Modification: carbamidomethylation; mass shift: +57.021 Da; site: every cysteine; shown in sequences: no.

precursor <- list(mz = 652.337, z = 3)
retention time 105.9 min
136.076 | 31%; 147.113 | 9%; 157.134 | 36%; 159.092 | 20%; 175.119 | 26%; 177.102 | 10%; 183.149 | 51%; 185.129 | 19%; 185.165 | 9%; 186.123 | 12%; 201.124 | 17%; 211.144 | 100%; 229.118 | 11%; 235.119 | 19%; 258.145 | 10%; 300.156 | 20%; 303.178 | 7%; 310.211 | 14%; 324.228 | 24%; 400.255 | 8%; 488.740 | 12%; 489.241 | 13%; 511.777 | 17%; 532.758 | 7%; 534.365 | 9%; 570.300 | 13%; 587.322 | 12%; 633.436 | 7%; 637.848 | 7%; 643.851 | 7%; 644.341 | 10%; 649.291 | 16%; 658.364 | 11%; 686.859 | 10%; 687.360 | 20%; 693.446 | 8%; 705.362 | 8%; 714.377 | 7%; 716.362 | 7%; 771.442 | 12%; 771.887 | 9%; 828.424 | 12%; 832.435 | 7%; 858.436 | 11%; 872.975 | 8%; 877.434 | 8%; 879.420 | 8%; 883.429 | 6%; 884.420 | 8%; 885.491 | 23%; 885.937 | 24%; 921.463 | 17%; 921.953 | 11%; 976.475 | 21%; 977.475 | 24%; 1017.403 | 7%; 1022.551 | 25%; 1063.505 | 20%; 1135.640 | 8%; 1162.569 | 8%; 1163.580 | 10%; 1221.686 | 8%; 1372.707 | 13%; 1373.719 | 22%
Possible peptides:
  LADLDEYLHNLNQIQR | very high, 99%
Molecular formula: C85H135N25O28
Calculated monoisotopic mass: 1953.9908 Da
Backbone bonds with an ion: 12 of 15
From protein: Cytoplasmic dynein 2 heavy chain 1 (NEMVEDRAFT_v1g244113, A7SBE7)
Species: Nematostella vectensis
Residues whose order the peaks leave open: E6-Y7, N12-I14
Matched peaks: 175.119 is y(1), 303.178 is y(2), 658.364 is y(5), 771.442 is y(6), 885.491 is y(7), 1022.551 is y(8), 511.777 is y(8)²⁺, 1135.640 is y(9), 714.377 is y(11)²⁺, 771.887 is y(12)²⁺, 828.424 is y(13)²⁺, 885.937 is y(14)²⁺, 921.463 is y(15)²⁺, 185.129 is b(2), 300.156 is b(3), 705.362 is y(11)-H2O²⁺, 877.434 is y(14)-NH3²⁺, 157.134 is a(2), 136.076 is immonium Y

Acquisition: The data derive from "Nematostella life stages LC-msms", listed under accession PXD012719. In terms of species, the sample is from Nematostella vectensis. The enzyme used for digestion was trypsin. The instrument in this experiment was Q Exactive; ions were fragmented by HCD.